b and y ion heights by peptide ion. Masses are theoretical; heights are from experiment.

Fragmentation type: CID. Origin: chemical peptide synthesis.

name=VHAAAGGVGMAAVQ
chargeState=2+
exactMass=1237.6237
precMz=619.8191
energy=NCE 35
Ion m/z | height | label
237.135 | 2 | b2
246.145 | 17 | y2
282.648 | 1 | b7 2+
308.172 | 3 | b3
317.182 | 5 | y3
379.209 | 4 | b4
388.219 | 10 | y4
426.213 | 4 | b10 2+
450.246 | 9 | b5
461.732 | 15 | b11 2+
497.250 | 71 | b12 2+
507.267 | 7 | b6
519.260 | 7 | y5
546.785 | 68 | b13 2+
564.289 | 6 | b7
570.285 | 7 | y13 2+
576.281 | 26 | y6
663.357 | 24 | b8
675.349 | 5 | y7
720.379 | 7 | b9
732.371 | 5 | y8
789.392 | 12 | y9
851.419 | 23 | b10
860.429 | 6 | y10
922.456 | 22 | b11
931.467 | 2 | y11
993.493 | 61 | b12
1002.504 | 2 | y12
1092.562 | 100 | b13

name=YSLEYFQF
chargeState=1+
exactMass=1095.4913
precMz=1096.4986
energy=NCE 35
Ion m/z | height | label
441.213 | 6 | y3
493.229 | 12 | b4
604.277 | 25 | y4
656.293 | 25 | b5
733.319 | 11 | y5
803.361 | 51 | b6
846.403 | 13 | y6
931.420 | 100 | b7
933.435 | 3 | y7

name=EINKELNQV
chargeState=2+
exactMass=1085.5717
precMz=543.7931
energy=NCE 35
Ion m/z | height | label
243.134 | 20 | b2
246.145 | 10 | y2
360.188 | 50 | y3
421.224 | 10 | b7 2+
473.272 | 10 | y4
485.272 | 100 | b4
727.398 | 30 | b6
841.441 | 10 | b7
844.452 | 20 | y7

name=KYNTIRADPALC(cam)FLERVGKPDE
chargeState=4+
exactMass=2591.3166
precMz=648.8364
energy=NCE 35
Ion m/z | height | label
360.140 | 8 | y3
388.724 | 1 | b6 2+
400.717 | 2 | y7 2+
481.756 | 65 | b8 2+
488.235 | 1 | y4
511.929 | 1 | y13 3+
544.280 | 4 | y14 3+
545.257 | 2 | y5
565.801 | 3 | b10 2+
582.622 | 2 | y15 3+
595.314 | 2 | y10 2+
606.301 | 7 | y16 3+
620.340 | 5 | b5
622.343 | 4 | b11 2+
658.335 | 2 | y17 3+
675.330 | 2 | y11 2+
683.363 | 3 | b17 3+
696.030 | 2 | y18 3+
702.359 | 4 | b12 2+
729.712 | 5 | y19 3+
731.872 | 3 | y12 2+
745.069 | 8 | b19 3+
767.390 | 19 | y13 2+
775.893 | 1 | b13 2+
776.441 | 3 | b6
777.419 | 7 | b20 3+
800.426 | 2 | y7
815.762 | 3 | b21 3+
815.917 | 100 | y14 2+
822.081 | 63 | y21 3+
873.430 | 1 | y15 2+
896.956 | 1 | b15 2+
908.949 | 5 | y16 2+
929.469 | 2 | y8
962.505 | 1 | b8
1042.553 | 1 | y9
1043.541 | 2 | y18 2+
1053.052 | 7 | b18 2+

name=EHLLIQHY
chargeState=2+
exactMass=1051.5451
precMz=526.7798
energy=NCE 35
Ion m/z | height | label
182.081 | 12 | y1
267.109 | 4 | b2
380.193 | 35 | b3
436.243 | 100 | b7 2+
462.259 | 3 | y7 2+
673.367 | 6 | y5
786.451 | 9 | y6
871.478 | 12 | b7

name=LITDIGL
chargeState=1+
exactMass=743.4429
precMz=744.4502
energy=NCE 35
Ion m/z | height | label
227.175 | 2 | b2
302.207 | 2 | y3
328.223 | 1 | b3
417.234 | 3 | y4
443.250 | 52 | b4
518.282 | 17 | y5
556.334 | 100 | b5
613.356 | 38 | b6
631.366 | 4 | y6

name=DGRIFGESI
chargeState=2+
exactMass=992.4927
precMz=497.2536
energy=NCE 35
Ion m/z | height | label
173.056 | 11 | b2
219.134 | 55 | y2
329.157 | 6 | b3
388.190 | 6 | b7 2+
405.198 | 15 | y4
431.706 | 77 | b8 2+
439.740 | 13 | y8 2+
442.241 | 26 | b4
552.266 | 21 | y5
589.309 | 47 | b5
646.331 | 6 | b6
665.350 | 4 | y6
775.373 | 100 | b7
862.405 | 55 | b8

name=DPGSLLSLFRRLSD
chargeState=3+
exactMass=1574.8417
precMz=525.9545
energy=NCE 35
Ion m/z | height | label
213.087 | 4 | b2
270.108 | 2 | b3
357.140 | 4 | b4
397.219 | 1 | y6 2+
453.761 | 3 | y7 2+
470.225 | 3 | b5
497.277 | 18 | y8 2+
553.819 | 27 | y9 2+
583.309 | 2 | b6
610.362 | 23 | y10 2+
653.878 | 15 | y11 2+
682.388 | 100 | y12 2+
730.915 | 2 | y13 2+

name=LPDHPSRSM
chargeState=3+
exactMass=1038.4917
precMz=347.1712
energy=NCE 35
Ion m/z | height | label
232.119 | 1 | b4 2+
289.142 | 17 | y5 2+
357.671 | 2 | y6 2+
415.185 | 8 | y7 2+
463.711 | 100 | y8 2+
577.276 | 2 | y5

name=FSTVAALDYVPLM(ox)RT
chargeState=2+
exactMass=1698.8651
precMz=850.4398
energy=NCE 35
Ion m/z | height | label
577.298 | 1 | b6
633.339 | 100 | y5
690.382 | 3 | b7
732.407 | 14 | y6
733.390 | 4 | y13 2+
790.911 | 4 | b14 2+
805.409 | 4 | b8
895.471 | 10 | y7
968.472 | 6 | b9
1010.498 | 20 | y8
1067.541 | 31 | b10
1123.582 | 10 | y9
1194.619 | 7 | y10
1265.656 | 4 | y11
1424.713 | 2 | b13